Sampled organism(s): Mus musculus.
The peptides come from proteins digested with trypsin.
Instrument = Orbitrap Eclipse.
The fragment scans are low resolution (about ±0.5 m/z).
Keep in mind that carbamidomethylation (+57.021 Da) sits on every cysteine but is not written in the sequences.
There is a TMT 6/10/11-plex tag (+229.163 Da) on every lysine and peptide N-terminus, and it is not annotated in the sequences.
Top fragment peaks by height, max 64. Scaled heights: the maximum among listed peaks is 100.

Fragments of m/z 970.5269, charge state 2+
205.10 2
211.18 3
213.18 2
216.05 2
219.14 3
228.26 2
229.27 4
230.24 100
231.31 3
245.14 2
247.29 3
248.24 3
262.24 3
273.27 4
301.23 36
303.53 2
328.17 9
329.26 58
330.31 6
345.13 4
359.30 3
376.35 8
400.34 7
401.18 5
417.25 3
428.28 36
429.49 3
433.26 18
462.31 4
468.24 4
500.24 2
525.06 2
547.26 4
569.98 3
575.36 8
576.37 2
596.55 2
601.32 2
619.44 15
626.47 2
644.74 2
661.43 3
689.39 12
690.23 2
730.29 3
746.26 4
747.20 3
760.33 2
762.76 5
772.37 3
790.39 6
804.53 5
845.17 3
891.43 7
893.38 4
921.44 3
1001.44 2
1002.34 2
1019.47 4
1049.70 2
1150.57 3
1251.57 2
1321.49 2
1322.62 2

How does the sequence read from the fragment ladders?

Taking the precursor at m/z 970.5269 with its charge of 2+, we get a neutral mass of 1939.039 Da.

In the y series, reading runs from the C-terminus and begins at water plus a proton (19.018):
y1 376.35: +357.33 = K(+229.16)
y2 433.26: +56.91 = G
y3 619.44: +186.18 = W
y5 804.53: +185.09 = a gap (could be A + N, or G + Q, in either order)
y6 891.43: +86.90 = S
y7 1019.47: +128.04 = Q
y8 1150.57: +131.10 = M
y9 1251.57: +101.00 = T
Remaining mass between the last y ion and MH+: 688.48 = residues left unassigned

b-ion series, N-terminus onward, starting at 1.007 (a proton):
b1 329.26: +328.25 = V with the terminal +229.16
b2 428.28: +99.02 = V
b3 575.36: +147.08 = F
b4 689.39: +114.03 = N
b5 790.39: +101.00 = T
b6 921.44: +131.05 = M

The steps fix VVFNTMQS(185.09 Da)WGK, where a mass stands for residues that they leave open.

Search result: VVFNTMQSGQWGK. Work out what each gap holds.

GQ weighs 185.080, for the gap of 185.09.
The whole peptide comes to 1939.039 Da, against 1939.039 measured.

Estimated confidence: 99%
Fragment assignments:
y1	376.35
y2	433.26
y3	619.44
y5	804.53
y6	891.43
y7	1019.47
y8	1150.57
y9	1251.57
b1	329.26
b2	428.28
b3	575.36
b4	689.39
b5	790.39
b6	921.44
y1-NH3	359.30
y3-H2O	601.32
y4-NH3	730.29
y7-H2O	1001.44
b5-H2O	772.37
a1	301.23
a2	400.34
a3	547.26
a4	661.43
b3 iso1	576.37
b4 iso1	690.23